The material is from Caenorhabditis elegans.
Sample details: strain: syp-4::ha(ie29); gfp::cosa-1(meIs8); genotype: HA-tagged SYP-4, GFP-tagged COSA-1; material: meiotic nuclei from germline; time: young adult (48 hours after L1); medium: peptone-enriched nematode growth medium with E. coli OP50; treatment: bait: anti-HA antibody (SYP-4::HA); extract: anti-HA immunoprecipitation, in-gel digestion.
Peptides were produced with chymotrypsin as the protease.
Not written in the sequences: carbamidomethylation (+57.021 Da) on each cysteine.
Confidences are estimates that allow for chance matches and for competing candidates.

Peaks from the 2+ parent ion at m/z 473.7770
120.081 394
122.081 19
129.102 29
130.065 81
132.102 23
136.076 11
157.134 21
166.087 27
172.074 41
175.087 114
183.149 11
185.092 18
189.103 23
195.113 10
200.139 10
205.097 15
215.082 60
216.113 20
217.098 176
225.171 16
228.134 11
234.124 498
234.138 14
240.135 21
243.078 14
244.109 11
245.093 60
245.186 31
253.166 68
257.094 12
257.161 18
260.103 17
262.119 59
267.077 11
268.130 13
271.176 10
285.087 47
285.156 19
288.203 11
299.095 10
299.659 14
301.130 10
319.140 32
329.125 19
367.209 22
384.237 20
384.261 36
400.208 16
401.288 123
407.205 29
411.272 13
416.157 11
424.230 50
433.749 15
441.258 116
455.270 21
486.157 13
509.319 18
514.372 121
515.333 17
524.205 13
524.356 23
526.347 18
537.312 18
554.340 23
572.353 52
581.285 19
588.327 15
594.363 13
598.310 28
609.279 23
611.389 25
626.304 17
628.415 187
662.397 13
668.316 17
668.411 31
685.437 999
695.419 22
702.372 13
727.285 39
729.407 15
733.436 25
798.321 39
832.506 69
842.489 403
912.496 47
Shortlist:
1. NFGNIRIL: 99%
Mods: none
Elemental formula: C43H71N13O11
Precursor mass error: -0.2 ppm
Intensity explained: 59%
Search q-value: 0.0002
Stretches of unproven order: none
Annotated peaks:
y1 132.102
y2 245.186
y3 401.288
y4 514.372
y5 628.415
y6 685.437
y7 832.506
b2 262.119
b3 319.140
b6 702.372
y3-NH3 384.261
y5-NH3 611.389
y6-NH3 668.411
b2-H2O 244.109
b2-NH3 245.093
b3-H2O 301.130
b4-NH3 416.157
a2 234.124
internal GN 172.074
internal NI-CO 200.139
internal FG 205.097
internal NI 228.134
internal GNI 285.156
internal NIR 384.237
internal GNIR 441.258
immonium F 120.081